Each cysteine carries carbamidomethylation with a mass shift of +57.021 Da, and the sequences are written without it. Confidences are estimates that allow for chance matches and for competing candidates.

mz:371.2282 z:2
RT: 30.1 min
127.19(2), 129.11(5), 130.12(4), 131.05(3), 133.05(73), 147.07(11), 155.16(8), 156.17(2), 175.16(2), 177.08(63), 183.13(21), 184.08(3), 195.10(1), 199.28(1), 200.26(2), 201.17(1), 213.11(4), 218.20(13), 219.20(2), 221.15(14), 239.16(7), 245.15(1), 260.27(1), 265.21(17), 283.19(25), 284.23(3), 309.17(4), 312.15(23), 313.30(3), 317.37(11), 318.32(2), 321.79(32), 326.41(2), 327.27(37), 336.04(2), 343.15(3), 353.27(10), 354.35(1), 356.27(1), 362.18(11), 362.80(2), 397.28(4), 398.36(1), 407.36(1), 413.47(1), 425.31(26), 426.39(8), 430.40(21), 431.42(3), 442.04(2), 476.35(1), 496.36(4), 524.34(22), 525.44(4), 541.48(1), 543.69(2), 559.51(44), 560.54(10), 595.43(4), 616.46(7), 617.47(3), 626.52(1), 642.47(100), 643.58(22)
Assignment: (+26.02)-VGELVAK
Match probability: 65%
Lower-ranked matches: n/a
Labelled peaks:
* 129.11 = y(1)-H2O
* 147.07 = y(1)
* 155.16 = a(2)
* 183.13 = b(2)
* 200.26 = y(2)-H2O
* 218.20 = y(2)
* 312.15 = b(3)
* 317.37 = y(3)
* 362.18 = precursor-H2O^2
* 397.28 = a(4)
* 425.31 = b(4)
* 426.39 = b(4) M+1
* 430.40 = y(4)
* 431.42 = y(4) M+1
* 496.36 = a(5)
* 524.34 = b(5)
* 525.44 = b(5) M+1
* 559.51 = y(5)
* 560.54 = y(5) M+1
* 595.43 = b(6)
* 616.46 = y(6)
* 617.47 = y(6) M+1

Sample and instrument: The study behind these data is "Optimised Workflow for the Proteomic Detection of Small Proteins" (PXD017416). organism=Bacillus subtilis subsp. subtilis str. 168. The sample: strain: 168 trp+; material: cells (intracellular proteins); extract: Lys-C digest; method: LTQ Orbitrap Elite, CID. Tandem mass spectra were obtained by CID. Fragment m/z values are accurate only to about 0.5.